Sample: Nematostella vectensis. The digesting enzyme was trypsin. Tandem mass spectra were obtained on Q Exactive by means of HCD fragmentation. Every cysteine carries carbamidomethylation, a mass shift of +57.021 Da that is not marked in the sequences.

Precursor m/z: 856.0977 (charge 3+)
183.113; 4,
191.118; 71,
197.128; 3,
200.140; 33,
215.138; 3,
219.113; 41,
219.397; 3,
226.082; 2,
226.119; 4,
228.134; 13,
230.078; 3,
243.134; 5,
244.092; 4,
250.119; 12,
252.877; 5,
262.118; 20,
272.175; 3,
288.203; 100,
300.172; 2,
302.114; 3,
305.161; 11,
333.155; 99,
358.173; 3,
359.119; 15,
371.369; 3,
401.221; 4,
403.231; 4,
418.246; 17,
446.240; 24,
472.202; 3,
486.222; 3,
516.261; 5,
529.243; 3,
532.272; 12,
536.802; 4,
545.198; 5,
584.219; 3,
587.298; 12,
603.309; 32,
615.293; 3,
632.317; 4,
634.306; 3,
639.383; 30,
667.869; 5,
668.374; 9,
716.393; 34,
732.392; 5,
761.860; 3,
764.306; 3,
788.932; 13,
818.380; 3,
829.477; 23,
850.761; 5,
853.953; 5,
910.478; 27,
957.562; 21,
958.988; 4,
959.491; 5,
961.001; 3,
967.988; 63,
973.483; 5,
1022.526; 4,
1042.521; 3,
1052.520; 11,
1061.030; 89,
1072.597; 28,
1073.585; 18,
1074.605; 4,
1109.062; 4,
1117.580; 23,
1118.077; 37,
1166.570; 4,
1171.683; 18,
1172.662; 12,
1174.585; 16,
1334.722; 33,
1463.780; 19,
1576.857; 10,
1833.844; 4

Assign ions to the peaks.
a2 191.118; int. NL-CO 200.140; int. EL-CO 215.138; b2 219.113; int. NE-H2O 226.082; int. NL 228.134; int. DN 230.078; int. EL 243.134; int. NE 244.092; int. FN 262.118; int. LW-CO 272.175; y2 288.203; int. LW 300.172; int. WD 302.114; a3 305.161; b3 333.155; int. DNE 359.119; y3 403.231; a4 418.246; b4 446.240; int. DNEL 472.202; int. NELE 486.222; int. NLWD 529.243; y4 532.272; y9++ 536.802; int. WDNE 545.198; y5 603.309; b5-NH3 615.293; b5 632.317; y11++ 667.869; y6 716.393; y12++ 732.392; y13++ 788.932; y7 829.477; y15++ 910.478; y8 957.562; y16-H2O++ 958.988; y16-H2O++ 13C 959.491; y16++ 967.988; b16-H2O++ 973.483; y17-NH3++ 1052.520; y17++ 1061.030; y9 1072.597; y18-NH3++ 1109.062; y18++ 1117.580; y18++ 13C 1118.077; y19++ 1174.585; y11 1334.722; y12 1463.780; y13 1576.857

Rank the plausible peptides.
AFNLWDNELEYVDKLLAEDLR
Estimated confidence: 99%
Other possibilities: none in contention

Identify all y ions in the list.
y2, y3, y4, y5, y6, y7, y8, y9, y11, y12, y13, y15, y16, y17, y18 and y19.

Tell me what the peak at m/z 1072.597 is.
You are looking at y9 at m/z 1072.597, which corresponds to the last 9 residues (DKLLAEDLR), charge 1+.

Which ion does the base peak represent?
The m/z 288.203 peak is y2, meaning the last 2 residues (LR), charge 1+.

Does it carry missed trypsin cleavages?
1 missed, following K14.